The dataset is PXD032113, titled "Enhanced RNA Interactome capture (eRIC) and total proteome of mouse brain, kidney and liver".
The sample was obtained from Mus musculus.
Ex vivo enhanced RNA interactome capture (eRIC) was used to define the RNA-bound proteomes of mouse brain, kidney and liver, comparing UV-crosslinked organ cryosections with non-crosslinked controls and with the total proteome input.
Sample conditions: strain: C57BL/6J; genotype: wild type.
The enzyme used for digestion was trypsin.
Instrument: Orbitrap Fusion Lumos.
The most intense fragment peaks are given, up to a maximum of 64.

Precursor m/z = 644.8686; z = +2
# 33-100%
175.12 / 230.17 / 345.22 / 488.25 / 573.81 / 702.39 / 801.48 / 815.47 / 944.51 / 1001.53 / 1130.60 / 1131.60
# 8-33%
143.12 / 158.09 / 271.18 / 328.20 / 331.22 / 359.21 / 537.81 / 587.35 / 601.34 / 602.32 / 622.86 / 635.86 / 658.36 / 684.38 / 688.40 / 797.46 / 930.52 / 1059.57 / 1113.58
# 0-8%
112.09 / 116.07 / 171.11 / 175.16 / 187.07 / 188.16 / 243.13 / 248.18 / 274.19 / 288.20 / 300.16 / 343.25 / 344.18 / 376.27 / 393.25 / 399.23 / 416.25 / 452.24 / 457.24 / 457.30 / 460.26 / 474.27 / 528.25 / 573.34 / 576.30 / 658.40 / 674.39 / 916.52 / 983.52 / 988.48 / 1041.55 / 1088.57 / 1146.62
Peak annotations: 175.12: y1 +R, 288.20: y2 +I, 345.22: y3 +G, 474.27: y4 +E, 587.35: y5 +L, 688.40: y6 +T, 801.48: y7 +L, 930.52: y8 +E, 359.21: b1 +(tmt)-E, 488.25: b2 +E, 601.34: b3 +L, 702.39: b4 +T, 815.47: b5 +L, 944.51: b6 +E, 1001.53: b7 +G, 158.09: y1-NH3, 271.18: y2-NH3, 328.20: y3-NH3, 457.24: y4-NH3, 684.38: b4-H2O, 797.46: b5-H2O, 983.52: b7-H2O, 331.22: a1, 460.26: a2, 573.34: a3, 674.39: a4, 916.52: a6, 635.86: parent-H2O^2, 143.12: int(GI-CO), 171.11: int(GI), 187.07: int(EG), 243.13: int(EL), 300.16: int(LEG), 344.18: int(ELT), 112.09: imm(R-NH3), 230.17: intact tag
Top candidate: (tmt)-EELTLEGIR (confidence 99%)
Modifications: a TMT 6/10/11-plex tag on the N-terminus; Calculated mass: 1287.7237 Da; Mass error: -0.8 ppm; Residues the ladder does not order: none